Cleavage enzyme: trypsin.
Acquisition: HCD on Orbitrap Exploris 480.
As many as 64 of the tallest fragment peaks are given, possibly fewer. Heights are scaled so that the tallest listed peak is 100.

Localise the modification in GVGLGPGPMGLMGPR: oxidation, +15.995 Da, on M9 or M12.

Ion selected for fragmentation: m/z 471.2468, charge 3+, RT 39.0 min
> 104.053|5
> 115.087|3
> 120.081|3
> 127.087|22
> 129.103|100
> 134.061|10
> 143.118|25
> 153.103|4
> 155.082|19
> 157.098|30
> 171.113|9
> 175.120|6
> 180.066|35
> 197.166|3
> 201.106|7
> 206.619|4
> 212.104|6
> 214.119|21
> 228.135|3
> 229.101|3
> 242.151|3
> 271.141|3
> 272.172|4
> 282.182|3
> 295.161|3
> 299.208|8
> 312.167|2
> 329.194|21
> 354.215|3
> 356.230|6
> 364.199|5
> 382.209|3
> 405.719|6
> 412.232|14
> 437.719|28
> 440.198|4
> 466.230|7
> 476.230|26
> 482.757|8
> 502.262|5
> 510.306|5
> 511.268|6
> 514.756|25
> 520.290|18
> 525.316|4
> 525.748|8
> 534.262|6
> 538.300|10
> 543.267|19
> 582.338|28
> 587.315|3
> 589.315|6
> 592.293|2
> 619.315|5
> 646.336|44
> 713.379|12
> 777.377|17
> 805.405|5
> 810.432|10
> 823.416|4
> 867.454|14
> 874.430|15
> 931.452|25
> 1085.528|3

y4 at 476.230, y5 at 589.315 and y6 at 646.336 can be matched with the modification on M12, but not with it on M9. The modified residue is M12: GVGLGPGPMGLM[Oxidation]GPR.

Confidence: 99%
Peak labels: 175.120 [y1] | 272.172 [y2] | 329.194 [y3] | 476.230 [y4] | 589.315 [y5] | 295.161 [y5(2+)] | 646.336 [y6] | 777.377 [y7] | 874.430 [y8] | 437.719 [y8(2+)] | 931.452 [y9] | 466.230 [y9(2+)] | 514.756 [y10(2+)] | 1085.528 [y11] | 543.267 [y11(2+)] | 157.098 [b2] | 214.119 [b3] | 538.300 [b7] | 823.416 [b10] | 312.167 [y3-17] | 412.232 [y4-64] | 525.316 [y5-64] | 582.338 [y6-64] | 713.379 [y7-64] | 810.432 [y8-64] | 405.719 [y8-64(2+)] | 867.454 [y9-64] | 482.757 [y10-64(2+)] | 511.268 [y11-64(2+)] | 520.290 [b7-18] | 805.405 [b10-18] | 129.103 [a2] | 510.306 [a7] | 127.087 [int GP-28] | 143.118 [int GL-28] | 155.082 [int GP] | 171.113 [int GL] | 201.106 [int PM-28] | 212.104 [int GPG] | 228.135 [int GLG] | 229.101 [int PM] | 440.198 [int PGPMG] | 104.053 [imm M]